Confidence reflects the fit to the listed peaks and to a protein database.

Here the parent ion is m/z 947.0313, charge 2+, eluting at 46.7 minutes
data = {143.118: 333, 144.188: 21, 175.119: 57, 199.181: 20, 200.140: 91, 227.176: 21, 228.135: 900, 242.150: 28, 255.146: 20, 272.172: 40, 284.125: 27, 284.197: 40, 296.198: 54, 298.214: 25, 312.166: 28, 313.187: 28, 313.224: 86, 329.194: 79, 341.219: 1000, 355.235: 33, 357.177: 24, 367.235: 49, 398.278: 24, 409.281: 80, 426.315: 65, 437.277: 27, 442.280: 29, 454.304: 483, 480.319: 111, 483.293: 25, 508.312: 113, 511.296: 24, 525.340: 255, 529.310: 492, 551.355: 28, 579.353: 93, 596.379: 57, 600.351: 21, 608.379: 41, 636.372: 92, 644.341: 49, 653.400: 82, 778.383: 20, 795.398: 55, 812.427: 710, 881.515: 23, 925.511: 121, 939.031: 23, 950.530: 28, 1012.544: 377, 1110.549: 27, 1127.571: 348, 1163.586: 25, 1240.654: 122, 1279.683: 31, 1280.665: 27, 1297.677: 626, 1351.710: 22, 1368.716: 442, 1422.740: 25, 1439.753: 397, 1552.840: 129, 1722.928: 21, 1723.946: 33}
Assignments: y1 +R (175.119), y2 +P (272.172), y3 +G (329.194), y4 +L (442.280), y5 +S (529.310), y6 +D (644.341), y8 +PA (812.427), y9 +L (925.511), y10 +S (1012.544), y11 +D (1127.571), y12 +L (1240.654), y13 +G (1297.677), y14 +A (1368.716), y15 +A (1439.753), y16 +L (1552.840), y18 +GL (1722.928), b2 +(cam)-LG (228.135), b3 +L (341.219), b4 +L (454.304), b5 +A (525.340), b6 +A (596.379), b7 +G (653.400), b9 +LD (881.515), y2-17 (255.146), y3-17 (312.166), y5-18 (511.296), y8-17 (795.398), y11-17 (1110.549), b10-18 (950.530), a1 (143.118), a2 (200.140), a3 (313.224), int LL-28 (199.181), int LL (227.176), int AGL (242.150), int PAD (284.125), int GLL (284.197), int LLA (298.214), int LAAG (313.187), int GLLA (355.235), int AGLD (357.177), y18 13C (1723.946)
Proposed peptide: (cam)-LGLLAAGLDSLPADSLGPR [favoured, 75%]

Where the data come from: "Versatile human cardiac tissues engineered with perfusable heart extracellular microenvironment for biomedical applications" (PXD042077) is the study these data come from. Material from Sus scrofa domesticus was analysed. Recorded for this sample: material: decellularized heart extracellular matrix hydrogel. For digestion, trypsin was used. The peptide ions were fragmented by HCD; the mass spectrometer was Q Exactive HF.